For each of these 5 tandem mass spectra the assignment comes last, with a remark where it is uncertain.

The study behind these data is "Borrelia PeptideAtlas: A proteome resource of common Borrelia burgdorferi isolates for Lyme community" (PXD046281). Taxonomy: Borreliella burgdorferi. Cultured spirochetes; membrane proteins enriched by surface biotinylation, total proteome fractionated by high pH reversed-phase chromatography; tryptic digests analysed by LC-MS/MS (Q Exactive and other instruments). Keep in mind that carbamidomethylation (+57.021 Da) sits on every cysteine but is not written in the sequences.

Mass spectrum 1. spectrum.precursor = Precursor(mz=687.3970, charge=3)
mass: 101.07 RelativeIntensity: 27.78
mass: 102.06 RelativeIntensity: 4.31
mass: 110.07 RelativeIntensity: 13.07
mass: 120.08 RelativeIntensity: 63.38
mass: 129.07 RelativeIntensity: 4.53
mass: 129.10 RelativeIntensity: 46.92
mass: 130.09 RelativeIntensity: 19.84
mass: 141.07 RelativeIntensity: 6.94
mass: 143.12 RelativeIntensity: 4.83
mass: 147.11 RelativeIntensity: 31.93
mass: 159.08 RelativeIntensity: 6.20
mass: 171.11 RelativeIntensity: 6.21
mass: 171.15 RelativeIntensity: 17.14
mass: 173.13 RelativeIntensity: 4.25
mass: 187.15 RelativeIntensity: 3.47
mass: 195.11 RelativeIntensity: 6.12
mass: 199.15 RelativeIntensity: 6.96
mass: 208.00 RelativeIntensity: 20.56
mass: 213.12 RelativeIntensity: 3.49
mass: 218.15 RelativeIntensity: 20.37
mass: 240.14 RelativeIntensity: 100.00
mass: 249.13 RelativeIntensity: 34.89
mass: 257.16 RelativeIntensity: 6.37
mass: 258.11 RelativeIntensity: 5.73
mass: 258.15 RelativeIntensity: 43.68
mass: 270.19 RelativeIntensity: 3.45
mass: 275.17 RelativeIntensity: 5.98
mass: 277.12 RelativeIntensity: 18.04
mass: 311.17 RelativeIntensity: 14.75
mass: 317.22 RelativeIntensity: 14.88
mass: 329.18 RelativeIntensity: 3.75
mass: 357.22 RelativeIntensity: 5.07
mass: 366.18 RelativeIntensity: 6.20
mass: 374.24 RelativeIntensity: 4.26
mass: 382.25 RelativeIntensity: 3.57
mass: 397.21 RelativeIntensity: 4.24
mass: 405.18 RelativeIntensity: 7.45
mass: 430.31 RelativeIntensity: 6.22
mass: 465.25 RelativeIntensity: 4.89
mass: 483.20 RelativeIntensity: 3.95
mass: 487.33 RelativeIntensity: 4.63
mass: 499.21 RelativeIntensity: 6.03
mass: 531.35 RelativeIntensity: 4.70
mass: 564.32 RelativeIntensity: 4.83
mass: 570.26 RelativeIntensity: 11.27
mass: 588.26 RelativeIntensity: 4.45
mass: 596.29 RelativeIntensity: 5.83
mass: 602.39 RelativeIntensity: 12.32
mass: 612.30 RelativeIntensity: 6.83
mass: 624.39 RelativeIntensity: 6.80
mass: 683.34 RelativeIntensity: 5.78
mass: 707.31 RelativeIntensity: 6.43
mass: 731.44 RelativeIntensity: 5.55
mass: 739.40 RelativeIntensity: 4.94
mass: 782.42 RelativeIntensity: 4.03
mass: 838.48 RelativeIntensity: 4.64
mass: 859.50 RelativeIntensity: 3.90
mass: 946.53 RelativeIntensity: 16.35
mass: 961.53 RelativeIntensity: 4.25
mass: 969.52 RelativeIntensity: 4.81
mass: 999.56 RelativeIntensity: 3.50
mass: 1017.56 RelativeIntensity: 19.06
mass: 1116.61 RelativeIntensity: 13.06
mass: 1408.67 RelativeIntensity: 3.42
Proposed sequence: none found
Precursor neutral mass: 2059.169 Da

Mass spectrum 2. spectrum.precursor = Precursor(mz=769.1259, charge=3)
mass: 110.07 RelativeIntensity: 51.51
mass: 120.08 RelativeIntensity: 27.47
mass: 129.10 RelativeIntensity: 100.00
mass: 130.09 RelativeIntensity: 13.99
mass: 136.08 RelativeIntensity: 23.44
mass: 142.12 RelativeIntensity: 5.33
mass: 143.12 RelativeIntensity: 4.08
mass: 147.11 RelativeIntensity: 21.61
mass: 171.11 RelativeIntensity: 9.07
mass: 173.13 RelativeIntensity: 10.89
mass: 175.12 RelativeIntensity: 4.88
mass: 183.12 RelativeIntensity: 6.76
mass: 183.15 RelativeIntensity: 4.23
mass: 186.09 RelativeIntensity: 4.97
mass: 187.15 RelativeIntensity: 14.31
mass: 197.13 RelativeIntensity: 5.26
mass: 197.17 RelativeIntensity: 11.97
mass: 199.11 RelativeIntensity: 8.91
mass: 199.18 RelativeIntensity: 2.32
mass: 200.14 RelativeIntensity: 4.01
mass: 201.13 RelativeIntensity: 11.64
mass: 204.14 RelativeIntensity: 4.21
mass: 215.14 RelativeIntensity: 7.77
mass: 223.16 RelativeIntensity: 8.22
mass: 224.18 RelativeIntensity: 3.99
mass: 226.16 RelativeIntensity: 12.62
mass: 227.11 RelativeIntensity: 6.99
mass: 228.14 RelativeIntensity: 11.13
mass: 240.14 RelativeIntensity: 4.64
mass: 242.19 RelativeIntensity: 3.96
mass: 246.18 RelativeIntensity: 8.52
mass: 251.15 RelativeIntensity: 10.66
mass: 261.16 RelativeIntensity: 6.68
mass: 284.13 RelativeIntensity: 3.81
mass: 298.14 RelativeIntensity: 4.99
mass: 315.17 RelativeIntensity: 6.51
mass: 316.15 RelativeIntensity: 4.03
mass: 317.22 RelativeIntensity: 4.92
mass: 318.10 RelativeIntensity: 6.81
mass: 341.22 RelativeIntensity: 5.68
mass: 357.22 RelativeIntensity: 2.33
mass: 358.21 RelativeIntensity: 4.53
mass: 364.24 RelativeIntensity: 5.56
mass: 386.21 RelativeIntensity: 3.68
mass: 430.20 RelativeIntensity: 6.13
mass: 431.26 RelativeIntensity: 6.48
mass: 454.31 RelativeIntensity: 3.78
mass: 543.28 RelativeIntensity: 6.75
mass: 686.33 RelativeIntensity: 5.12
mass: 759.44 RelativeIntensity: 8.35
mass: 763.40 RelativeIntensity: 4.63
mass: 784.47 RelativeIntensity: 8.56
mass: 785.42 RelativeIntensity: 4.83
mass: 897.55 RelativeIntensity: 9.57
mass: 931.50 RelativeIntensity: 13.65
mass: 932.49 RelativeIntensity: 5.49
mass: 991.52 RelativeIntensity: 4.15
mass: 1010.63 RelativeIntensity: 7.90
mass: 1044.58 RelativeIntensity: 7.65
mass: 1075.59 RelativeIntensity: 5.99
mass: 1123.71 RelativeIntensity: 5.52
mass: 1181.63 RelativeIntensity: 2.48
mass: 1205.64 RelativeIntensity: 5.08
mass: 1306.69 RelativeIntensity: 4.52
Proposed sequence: KIDSLNLIILHLGN[Deamidated]GASINAVK as its M+1 isotope (0.99)
Intensity explained: 53%
Precursor neutral mass: 2304.356 Da (M+1 peak)
Fragment assignments: {"147.11": "y1", "246.18": "y2", "317.22": "y3", "431.26": "y4", "759.44": "y8", "931.50": "y10", "1044.58": "y11", "1181.63": "y12", "242.19": "b2", "357.22": "b3", "784.47": "b7", "897.55": "b8", "1010.63": "b9", "1123.71": "b10", "129.10": "y1-H2O", "130.09": "y1-NH3", "224.18": "b2-H2O", "298.14": "int(IDS-H2O)", "315.17": "int(SLN)", "316.15": "int(IDS)", "341.22": "int(LNL)", "364.24": "int(ILH)", "386.21": "int(ASIN)", "430.20": "int(DSLN)", "454.31": "int(LNLI)", "110.07": "imm. H", "932.49": "y10 M+1"}

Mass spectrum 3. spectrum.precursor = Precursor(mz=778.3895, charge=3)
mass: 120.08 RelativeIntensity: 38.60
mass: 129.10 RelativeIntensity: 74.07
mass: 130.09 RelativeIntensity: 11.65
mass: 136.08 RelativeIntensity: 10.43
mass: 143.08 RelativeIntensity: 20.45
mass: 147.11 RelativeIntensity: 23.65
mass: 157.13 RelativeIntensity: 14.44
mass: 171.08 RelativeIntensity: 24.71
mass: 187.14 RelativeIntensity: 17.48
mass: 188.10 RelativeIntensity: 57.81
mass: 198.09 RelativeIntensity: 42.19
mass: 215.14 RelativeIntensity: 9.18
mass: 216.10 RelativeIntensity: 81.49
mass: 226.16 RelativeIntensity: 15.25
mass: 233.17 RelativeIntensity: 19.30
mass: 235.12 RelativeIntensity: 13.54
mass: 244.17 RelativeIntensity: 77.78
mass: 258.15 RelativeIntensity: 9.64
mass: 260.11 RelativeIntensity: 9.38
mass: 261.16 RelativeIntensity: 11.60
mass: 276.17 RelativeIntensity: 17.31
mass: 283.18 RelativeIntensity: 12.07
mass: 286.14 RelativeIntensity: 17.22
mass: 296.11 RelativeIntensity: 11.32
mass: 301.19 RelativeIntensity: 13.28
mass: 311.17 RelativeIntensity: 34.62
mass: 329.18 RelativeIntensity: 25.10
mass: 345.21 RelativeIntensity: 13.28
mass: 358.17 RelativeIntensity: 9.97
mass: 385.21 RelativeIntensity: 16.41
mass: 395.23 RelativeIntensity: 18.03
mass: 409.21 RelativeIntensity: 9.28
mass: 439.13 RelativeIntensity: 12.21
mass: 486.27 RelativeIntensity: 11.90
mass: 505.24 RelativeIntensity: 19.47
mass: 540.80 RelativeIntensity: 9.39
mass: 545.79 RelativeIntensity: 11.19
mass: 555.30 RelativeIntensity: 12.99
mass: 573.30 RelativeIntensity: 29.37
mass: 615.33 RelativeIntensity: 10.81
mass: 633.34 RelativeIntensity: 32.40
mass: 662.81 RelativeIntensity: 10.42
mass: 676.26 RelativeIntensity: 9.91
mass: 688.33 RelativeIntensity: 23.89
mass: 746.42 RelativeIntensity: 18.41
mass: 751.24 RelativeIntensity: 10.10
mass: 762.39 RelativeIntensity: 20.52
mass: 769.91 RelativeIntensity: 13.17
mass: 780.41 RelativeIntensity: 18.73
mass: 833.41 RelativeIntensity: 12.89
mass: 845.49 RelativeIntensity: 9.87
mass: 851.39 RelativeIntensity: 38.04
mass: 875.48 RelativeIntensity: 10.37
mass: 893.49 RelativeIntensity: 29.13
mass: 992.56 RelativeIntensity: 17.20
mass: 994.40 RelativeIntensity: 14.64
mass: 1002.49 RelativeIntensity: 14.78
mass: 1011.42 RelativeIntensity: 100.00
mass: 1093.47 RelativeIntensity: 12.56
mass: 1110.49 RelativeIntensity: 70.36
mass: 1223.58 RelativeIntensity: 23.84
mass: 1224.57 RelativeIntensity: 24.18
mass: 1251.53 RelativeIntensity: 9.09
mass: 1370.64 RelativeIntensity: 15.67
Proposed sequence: NTIFKNDKFIVCYDNNTPK as its M+2 isotope (0.99)
Intensity explained: 72%
Precursor neutral mass: 2332.147 Da (M+2 peak)
Fragment assignments: {"147.11": "y1", "244.17": "y2", "345.21": "y3", "573.30": "y5", "688.33": "y6", "851.39": "y7", "1011.42": "y8", "1110.49": "y9", "1223.58": "y10", "1370.64": "y11", "216.10": "b2", "329.18": "b3", "833.41": "b7", "129.10": "y1-H2O", "130.09": "y1-NH3", "226.16": "y2-H2O", "555.30": "y5-H2O", "994.40": "y8-NH3", "1093.47": "y9-NH3", "198.09": "b2-H2O", "311.17": "b3-H2O", "545.79": "b9-H2O++", "188.10": "a2", "301.19": "a3", "187.14": "int(TI-CO)", "215.14": "int(TI)", "233.17": "int(IF-CO)", "260.11": "int(VC)", "261.16": "int(IF)", "276.17": "int(FK)", "358.17": "int(KND)", "439.13": "int(CYD)", "486.27": "int(KNDK)", "505.24": "int(FKND)", "120.08": "imm. F", "136.08": "imm. Y", "1224.57": "y10 M+1"}

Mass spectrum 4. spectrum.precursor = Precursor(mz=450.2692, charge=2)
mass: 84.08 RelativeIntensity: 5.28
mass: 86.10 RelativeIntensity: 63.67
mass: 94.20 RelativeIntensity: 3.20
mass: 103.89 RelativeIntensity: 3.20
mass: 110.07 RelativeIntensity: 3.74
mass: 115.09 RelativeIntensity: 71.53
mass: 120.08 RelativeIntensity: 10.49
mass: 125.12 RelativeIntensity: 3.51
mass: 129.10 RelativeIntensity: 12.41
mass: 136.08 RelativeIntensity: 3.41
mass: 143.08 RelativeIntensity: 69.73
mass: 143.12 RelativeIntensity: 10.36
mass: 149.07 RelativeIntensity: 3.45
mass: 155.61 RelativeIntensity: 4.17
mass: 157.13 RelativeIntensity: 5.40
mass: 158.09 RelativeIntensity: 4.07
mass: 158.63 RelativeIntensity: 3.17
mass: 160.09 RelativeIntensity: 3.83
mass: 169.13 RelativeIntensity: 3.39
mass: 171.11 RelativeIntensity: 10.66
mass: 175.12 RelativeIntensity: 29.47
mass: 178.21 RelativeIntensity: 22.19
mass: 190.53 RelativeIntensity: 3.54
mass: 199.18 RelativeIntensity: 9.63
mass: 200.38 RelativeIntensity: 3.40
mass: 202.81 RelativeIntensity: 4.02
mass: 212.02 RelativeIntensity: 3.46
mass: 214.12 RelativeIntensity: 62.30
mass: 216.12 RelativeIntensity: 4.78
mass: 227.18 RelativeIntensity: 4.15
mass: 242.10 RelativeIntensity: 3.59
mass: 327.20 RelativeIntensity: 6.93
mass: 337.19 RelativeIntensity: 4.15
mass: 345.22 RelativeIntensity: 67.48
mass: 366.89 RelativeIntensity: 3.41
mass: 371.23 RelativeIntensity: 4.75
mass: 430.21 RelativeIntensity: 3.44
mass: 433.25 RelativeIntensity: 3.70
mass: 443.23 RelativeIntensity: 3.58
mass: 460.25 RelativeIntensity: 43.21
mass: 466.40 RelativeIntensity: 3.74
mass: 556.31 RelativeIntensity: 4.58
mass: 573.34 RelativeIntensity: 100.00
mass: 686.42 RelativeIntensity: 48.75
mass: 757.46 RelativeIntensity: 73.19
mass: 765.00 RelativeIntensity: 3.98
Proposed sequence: [Acetyl]-VAIIDGLR as its M+1 isotope (0.90)
Intensity explained: 57%
Precursor neutral mass: 898.524 Da (M+1 peak)
Fragment assignments: {"175.12": "y1", "345.22": "y3", "460.25": "y4", "573.34": "y5", "686.42": "y6", "757.46": "y7", "158.09": "y1-NH3", "443.23": "y4-NH3", "556.31": "y5-NH3", "143.12": "int(GL-CO)", "171.11": "int(GL)", "199.18": "int(II-CO)", "227.18": "int(II)", "86.10": "imm. L/I"}

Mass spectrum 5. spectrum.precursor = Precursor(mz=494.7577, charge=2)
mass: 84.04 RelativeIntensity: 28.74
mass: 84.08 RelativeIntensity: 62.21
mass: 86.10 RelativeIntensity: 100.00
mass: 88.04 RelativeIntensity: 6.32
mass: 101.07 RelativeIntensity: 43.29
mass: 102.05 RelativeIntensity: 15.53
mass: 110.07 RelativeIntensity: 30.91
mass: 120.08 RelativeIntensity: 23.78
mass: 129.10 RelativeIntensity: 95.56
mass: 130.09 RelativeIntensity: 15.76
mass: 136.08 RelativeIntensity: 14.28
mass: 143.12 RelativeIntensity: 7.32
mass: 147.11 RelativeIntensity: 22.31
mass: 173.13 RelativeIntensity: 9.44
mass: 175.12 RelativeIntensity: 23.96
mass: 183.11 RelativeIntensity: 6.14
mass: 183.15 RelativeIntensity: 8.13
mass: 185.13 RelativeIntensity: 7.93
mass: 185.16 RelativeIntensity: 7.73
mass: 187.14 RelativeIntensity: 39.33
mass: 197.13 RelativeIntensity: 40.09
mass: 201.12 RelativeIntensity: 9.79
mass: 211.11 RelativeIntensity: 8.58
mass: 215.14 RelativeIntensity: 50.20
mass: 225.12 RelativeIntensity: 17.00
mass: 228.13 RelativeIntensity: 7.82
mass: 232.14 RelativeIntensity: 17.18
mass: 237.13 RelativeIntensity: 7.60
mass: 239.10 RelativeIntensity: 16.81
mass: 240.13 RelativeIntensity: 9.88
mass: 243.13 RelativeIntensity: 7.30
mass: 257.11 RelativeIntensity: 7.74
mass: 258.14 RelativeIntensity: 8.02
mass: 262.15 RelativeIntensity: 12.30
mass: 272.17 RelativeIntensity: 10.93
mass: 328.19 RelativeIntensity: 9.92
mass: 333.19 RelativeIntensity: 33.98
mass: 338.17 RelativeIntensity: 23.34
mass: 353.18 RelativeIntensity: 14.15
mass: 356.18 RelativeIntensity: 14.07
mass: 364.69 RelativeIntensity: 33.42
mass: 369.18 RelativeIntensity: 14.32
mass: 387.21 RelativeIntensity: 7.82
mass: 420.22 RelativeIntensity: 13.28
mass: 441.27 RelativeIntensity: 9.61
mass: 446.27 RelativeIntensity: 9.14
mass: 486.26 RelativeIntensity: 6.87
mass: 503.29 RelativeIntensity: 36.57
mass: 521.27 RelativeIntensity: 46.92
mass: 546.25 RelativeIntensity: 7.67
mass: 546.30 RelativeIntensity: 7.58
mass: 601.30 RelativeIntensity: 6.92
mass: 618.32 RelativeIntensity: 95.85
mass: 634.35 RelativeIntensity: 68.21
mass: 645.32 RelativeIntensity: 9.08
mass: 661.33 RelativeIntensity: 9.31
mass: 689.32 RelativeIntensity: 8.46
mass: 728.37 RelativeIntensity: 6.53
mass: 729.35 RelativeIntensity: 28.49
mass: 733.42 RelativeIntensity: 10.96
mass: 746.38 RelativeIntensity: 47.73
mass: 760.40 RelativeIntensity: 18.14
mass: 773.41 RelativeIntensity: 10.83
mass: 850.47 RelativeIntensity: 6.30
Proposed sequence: ELQN[Deamidated]GITGR (0.99)
Intensity explained: 44%
Precursor neutral mass: 987.501 Da
Fragment assignments: {"175.12": "y1", "232.14": "y2", "333.19": "y3", "446.27": "y4", "503.29": "y5", "618.32": "y6", "746.38": "y7", "243.13": "b2", "486.26": "y5-NH3", "601.30": "y6-NH3", "728.37": "y7-H2O", "729.35": "y7-NH3", "364.69": "y7-H2O++", "225.12": "b2-H2O", "353.18": "b3-H2O", "102.05": "a1", "215.14": "a2", "84.04": "imm. E-H2O", "86.10": "imm. L/I", "101.07": "imm. Q"}